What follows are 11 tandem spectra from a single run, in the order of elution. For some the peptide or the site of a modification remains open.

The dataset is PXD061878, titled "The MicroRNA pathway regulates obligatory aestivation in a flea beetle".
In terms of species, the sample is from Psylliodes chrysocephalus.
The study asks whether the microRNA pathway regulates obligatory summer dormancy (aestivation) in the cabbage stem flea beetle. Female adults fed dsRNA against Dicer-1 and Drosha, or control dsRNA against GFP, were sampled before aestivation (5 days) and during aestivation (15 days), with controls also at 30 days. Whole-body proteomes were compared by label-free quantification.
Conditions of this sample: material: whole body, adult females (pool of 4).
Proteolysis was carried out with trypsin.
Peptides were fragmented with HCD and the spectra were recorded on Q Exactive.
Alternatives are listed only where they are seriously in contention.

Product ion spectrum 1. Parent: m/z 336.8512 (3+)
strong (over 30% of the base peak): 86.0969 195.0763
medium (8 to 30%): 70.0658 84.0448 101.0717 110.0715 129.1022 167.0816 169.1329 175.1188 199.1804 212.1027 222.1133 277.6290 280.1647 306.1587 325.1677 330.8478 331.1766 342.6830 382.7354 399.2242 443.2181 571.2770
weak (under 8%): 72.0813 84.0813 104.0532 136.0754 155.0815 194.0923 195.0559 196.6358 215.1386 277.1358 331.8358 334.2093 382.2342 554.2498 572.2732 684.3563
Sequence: unassigned

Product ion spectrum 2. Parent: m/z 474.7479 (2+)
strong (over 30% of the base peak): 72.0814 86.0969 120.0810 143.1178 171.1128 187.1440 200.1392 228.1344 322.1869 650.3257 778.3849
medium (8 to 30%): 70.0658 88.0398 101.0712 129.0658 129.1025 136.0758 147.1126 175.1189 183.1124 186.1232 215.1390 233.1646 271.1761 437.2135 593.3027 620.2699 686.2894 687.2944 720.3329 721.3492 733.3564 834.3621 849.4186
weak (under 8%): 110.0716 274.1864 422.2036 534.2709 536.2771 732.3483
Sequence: VAGAGGVDFR - near certain, 99%
Modifications: none
Backbone bonds with an ion: 9 of 9
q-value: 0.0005
Assigned peaks: Imm-V 72.0814; Imm-D 88.0398; AG-CO internal 101.0712; Imm-F 120.0810; AG internal 129.0658; a2 143.1178; b2 171.1128; y1 175.1189; a3 200.1392; b3 228.1344; y2 322.1869; y3 437.2135; y4 536.2771; y5 593.3027; y6 650.3257; y8 778.3849; y9 849.4186

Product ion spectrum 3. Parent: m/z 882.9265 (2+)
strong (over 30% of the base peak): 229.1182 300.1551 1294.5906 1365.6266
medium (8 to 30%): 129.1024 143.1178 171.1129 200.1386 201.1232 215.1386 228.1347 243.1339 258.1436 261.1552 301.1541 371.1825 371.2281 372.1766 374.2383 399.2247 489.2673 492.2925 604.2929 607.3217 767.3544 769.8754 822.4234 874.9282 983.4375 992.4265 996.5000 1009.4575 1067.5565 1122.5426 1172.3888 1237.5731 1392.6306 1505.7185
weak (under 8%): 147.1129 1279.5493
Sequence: VEAVAGDIQNYDDVQK at M+1 - near certain, 99%
Modifications: none
Backbone bonds with an ion: 12 of 15
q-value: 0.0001
Assigned peaks: y1-H2O 129.1024; AV-CO internal 143.1178; y1 147.1129; AV internal 171.1129; VQ-CO internal 200.1386; a2 201.1232; VQ internal 228.1347; b2 229.1182; y2-NH3 258.1436; b3 300.1551; a4 371.2281; y3 374.2383; b4 399.2247; y4 489.2673; y5 604.2929; y6 767.3544; y8-NH3 992.4265; y8 1009.4575; y9 1122.5426; y10 1237.5731; y11 1294.5906; y12 1365.6266

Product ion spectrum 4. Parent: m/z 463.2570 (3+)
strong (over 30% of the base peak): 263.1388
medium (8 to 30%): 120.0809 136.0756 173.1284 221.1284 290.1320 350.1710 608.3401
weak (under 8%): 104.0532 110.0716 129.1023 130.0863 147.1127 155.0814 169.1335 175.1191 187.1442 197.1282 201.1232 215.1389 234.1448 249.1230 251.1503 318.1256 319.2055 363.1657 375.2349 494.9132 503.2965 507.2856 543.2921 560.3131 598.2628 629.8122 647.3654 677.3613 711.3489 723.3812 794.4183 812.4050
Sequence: SLLHTLYGQSLR - likely, 80%
Assigned peaks: Imm-H 110.0716; Imm-Y 136.0756; a2 173.1284; y1 175.1191; b2 201.1232; y3 375.2349; y4 503.2965; y5-NH3 543.2921; y5 560.3131; y6 723.3812

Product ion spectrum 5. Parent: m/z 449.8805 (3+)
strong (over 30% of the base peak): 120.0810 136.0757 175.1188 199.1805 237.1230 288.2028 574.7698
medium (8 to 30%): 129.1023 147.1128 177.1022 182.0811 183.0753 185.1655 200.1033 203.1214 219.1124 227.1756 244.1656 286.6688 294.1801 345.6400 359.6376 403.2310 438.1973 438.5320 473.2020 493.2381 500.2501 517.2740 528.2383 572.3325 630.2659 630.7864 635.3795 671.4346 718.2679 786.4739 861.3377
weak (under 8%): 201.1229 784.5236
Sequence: AQYFGELNDLR and a sodium ion in place of a proton (+21.982 Da), position not fixed by the fragments - very likely, 90%
Assigned peaks: Imm-F 120.0810; Imm-Y 136.0757; y1 175.1188; b2-NH3 183.0753; b2 200.1033; y2 288.2028; y3 403.2310; y8^2 493.2381; y4-NH3 500.2501; y4 517.2740; y9^2 574.7698

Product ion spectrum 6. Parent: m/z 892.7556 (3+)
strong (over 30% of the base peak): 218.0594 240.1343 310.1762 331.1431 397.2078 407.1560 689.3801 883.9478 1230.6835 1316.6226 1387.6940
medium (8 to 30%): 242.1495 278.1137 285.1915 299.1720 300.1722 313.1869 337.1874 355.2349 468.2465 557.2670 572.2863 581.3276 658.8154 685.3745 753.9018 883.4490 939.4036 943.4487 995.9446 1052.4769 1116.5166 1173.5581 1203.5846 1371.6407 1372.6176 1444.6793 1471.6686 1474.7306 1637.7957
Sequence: GC[Carbamidomethyl]LLGALIGDC[Carbamidomethyl]TGAPFEGDTITHGDK at M+1 - very likely, 90%
Modifications: carbamidomethylation on C2 and carbamidomethylation on C11
Backbone bonds with an ion: 10 of 25
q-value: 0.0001
Assigned peaks: b2 218.0594; LGA internal 242.1495; b3 331.1431; LLGA internal 355.2349; y5 557.2670; b6 572.2863; y12^2 658.8154; b7 685.3745; y18^2 939.4036; y9 943.4487; y19^2 995.9446; y20^2 1052.4769; y22^2 1116.5166; y12 1316.6226; y14 1444.6793

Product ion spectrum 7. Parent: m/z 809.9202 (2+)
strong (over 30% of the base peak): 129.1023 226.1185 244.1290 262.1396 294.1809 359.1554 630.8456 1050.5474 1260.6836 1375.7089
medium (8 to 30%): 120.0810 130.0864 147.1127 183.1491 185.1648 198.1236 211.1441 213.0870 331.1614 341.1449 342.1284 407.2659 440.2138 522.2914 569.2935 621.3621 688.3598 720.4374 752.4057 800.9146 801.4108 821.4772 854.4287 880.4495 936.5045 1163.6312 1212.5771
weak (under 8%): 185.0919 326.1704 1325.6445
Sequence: N[Deamidated]KDPLNDTVVDLFK - near certain, 99%
Modifications: deamidation on N1
Backbone bonds with an ion: 12 of 13
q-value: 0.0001
Assigned peaks: Imm-F 120.0810; y1-H2O 129.1023; y1-NH3 130.0864; y1 147.1127; PL-CO internal 183.1491; DP-CO internal 185.0919; PL internal 211.1441; DP internal 213.0870; b2-H2O 226.1185; b2 244.1290; y2 294.1809; DPL internal 326.1704; a3 331.1614; b3-H2O 341.1449; b3-NH3 342.1284; b3 359.1554; y3 407.2659; DPLN internal 440.2138; y4 522.2914; b5 569.2935; y5 621.3621; y11^2 630.8456; y12^2 688.3598; y13^2 752.4057; prec-H2O^2 800.9146; prec-NH3^2 801.4108; y7 821.4772; y8 936.5045; y9 1050.5474; y10 1163.6312; b11 1212.5771; y11 1260.6836; y12 1375.7089

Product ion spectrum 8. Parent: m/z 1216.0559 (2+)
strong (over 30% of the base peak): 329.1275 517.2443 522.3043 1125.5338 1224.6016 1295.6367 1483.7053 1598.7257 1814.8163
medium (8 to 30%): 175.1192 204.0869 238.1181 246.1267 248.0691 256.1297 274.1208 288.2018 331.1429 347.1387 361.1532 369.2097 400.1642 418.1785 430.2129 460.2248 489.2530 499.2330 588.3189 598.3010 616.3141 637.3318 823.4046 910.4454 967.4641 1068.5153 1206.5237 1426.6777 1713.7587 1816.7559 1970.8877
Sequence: VSC[Carbamidomethyl]LGVTDN[Deamidated]GMAVGTGSWDSFLR at M+1 - very likely, 90%
Modifications: carbamidomethylation on C3 and deamidation on N9
Backbone bonds with an ion: 19 of 22
Assigned peaks: y1 175.1192; C[Carbamidomethyl]L-CO internal 246.1267; SC[Carbamidomethyl] internal 248.0691; C[Carbamidomethyl]L internal 274.1208; y2 288.2018; b3-H2O 329.1275; C[Carbamidomethyl]LG internal 331.1429; b3 347.1387; SC[Carbamidomethyl]L internal 361.1532; SC[Carbamidomethyl]LG internal 418.1785; C[Carbamidomethyl]LGV internal 430.2129; b4 460.2248; a5 489.2530; b5-H2O 499.2330; b5 517.2443; y4 522.3043; a6 588.3189; b6-H2O 598.3010; b6 616.3141; y5 637.3318; y6 823.4046; y7 910.4454; y8 967.4641; y9 1068.5153; y10 1125.5338; b12 1206.5237; y11 1224.6016; y12 1295.6367; y13 1426.6777; y14 1483.7053; y15 1598.7257; y16 1713.7587; y17 1814.8163; y19 1970.8877

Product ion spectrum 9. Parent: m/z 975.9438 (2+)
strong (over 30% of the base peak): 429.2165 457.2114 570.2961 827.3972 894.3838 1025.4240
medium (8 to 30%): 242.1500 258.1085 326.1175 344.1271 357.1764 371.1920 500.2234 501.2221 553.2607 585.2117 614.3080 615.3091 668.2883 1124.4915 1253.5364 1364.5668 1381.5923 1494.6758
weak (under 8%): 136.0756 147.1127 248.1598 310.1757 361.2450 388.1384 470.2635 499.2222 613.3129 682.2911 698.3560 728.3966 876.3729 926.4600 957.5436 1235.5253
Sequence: C[Pyro-carbamidomethyl]SLIIQEVMPEDGGEYK - likely, 70%
Assigned peaks: Imm-Y 136.0756; y1 147.1127; IQ internal 242.1500; QE internal 258.1085; y2 310.1757; b3-H2O 326.1175; b3 344.1271; QEV internal 357.1764; IQE internal 371.1920; a4 429.2165; b4 457.2114; IQEV internal 470.2635; y5 553.2607; b5 570.2961; PEDGGE internal 585.2117; y6 668.2883; y12-H2O^2 682.2911; b6 698.3560; b7 827.3972; y8-H2O 876.3729; y8 894.3838; b8 926.4600; y9 1025.4240; y10 1124.4915; y11-H2O 1235.5253; y11 1253.5364; y12-NH3 1364.5668; y12 1381.5923; y13 1494.6758

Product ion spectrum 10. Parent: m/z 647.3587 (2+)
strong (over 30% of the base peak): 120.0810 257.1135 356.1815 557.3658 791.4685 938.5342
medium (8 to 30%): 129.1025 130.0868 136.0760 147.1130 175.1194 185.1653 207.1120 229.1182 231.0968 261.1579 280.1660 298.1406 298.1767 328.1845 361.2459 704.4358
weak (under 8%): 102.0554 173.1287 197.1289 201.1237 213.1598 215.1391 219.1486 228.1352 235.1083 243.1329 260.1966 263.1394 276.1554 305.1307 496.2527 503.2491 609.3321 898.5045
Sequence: [Formyl]-DLVFSFPVTIK - very likely, 85%
Modifications: formylation on the N-terminus
Backbone bonds with an ion: 8 of 10
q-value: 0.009
Assigned peaks: Imm-F 120.0810; y1-H2O 129.1025; y1-NH3 130.0868; y1 147.1130; VT-CO internal 173.1287; LV-CO internal 185.1653; PV internal 197.1289; VT internal 201.1237; FS-CO internal 207.1120; LV internal 213.1598; TI internal 215.1391; a2 229.1182; FS internal 235.1083; b2 257.1135; y2 260.1966; PVT-H2O internal 280.1660; PVT internal 298.1767; a3 328.1845; b3 356.1815; y3 361.2459; b4 503.2491; y5 557.3658; y6 704.4358; y7 791.4685; y8 938.5342

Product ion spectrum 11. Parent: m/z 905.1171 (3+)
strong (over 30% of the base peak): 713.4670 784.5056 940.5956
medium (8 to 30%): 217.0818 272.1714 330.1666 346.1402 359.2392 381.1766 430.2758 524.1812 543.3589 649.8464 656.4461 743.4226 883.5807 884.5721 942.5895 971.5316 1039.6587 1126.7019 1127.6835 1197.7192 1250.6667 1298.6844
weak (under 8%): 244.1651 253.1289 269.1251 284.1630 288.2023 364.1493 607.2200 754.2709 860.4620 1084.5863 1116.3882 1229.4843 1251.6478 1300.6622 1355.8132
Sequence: DTFC[Carbamidomethyl]TFNDDIQGTASVGVAGLLAALR at M+1 - near certain, 99%
Modifications: carbamidomethylation on C4
Backbone bonds with an ion: 18 of 25
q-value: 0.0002
Assigned peaks: b2 217.0818; y2 288.2023; b3-H2O 346.1402; y3 359.2392; b3 364.1493; y4 430.2758; b4 524.1812; y5 543.3589; b5-H2O 607.2200; y6 656.4461; y7 713.4670; y8 784.5056; y9 883.5807; y10 940.5956; y11 1039.6587; b9 1116.3882; y12 1126.7019; y13 1197.7192; b10 1229.4843; y15 1355.8132